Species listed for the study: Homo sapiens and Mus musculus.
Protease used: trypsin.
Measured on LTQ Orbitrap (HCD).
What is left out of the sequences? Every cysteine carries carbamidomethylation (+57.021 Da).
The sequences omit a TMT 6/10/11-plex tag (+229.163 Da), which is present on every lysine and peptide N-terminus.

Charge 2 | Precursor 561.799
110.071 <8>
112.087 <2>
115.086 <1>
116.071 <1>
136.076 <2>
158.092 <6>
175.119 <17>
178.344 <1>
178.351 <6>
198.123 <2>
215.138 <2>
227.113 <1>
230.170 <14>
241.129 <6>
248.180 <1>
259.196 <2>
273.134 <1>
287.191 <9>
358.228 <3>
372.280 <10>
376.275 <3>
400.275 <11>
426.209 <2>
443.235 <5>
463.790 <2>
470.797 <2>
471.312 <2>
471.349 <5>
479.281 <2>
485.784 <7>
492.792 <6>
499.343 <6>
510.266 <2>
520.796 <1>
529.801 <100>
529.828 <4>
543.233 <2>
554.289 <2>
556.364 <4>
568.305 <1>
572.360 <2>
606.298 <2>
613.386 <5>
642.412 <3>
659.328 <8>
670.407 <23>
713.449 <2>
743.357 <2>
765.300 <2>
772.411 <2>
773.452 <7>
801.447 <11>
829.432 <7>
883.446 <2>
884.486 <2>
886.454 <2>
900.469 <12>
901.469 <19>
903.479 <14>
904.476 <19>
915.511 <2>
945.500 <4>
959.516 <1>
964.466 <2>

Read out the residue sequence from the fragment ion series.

Neutral precursor mass: 1121.583 Da, from m/z 561.799 at charge 2+.

b series (read from the N-terminus; start 1.007, a proton):
b1 287.191: +286.184 = G with the terminal +229.16
b2 400.275: +113.084 = L/I
b3 499.343: +99.068 = V
b4 556.364: +57.021 = G
b5 613.386: +57.022 = G
b6 670.407: +57.021 = G
b7 801.447: +131.040 = M
Whole peptide (MH+, less water) minus the last b ion: 303.13 = a gap that could be M(+15.99) + R

So far the sequence reads GLVGGGM<303.13>, with masses in place of the unread parts. L is written for L/I.

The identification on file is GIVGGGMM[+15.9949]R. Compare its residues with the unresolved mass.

The gap of 303.13 is M[+15.9949]R, calculated 303.137.
Whole peptide: calculated 1121.589 Da, measured 1121.583.

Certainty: 95%
Could also be: GIVGGGM[+15.9949]MR, 5%
Marked peaks for the leading candidate: Imm-R-NH3 at 112.087; y1-NH3 at 158.092; y1 at 175.119; tag ion at 230.170; a1 at 259.196; b1 at 287.191; a2 at 372.280; b2 at 400.275; a3 at 471.349; b3 at 499.343; precursor-CH4SO²⁺ at 529.801; b4 at 556.364; b5 at 613.386; a6 at 642.412; y7-CH4SO at 659.328; b6 at 670.407; y8-CH4SO at 772.411; a7 at 773.452; b7 at 801.447; b8-CH4SO at 884.486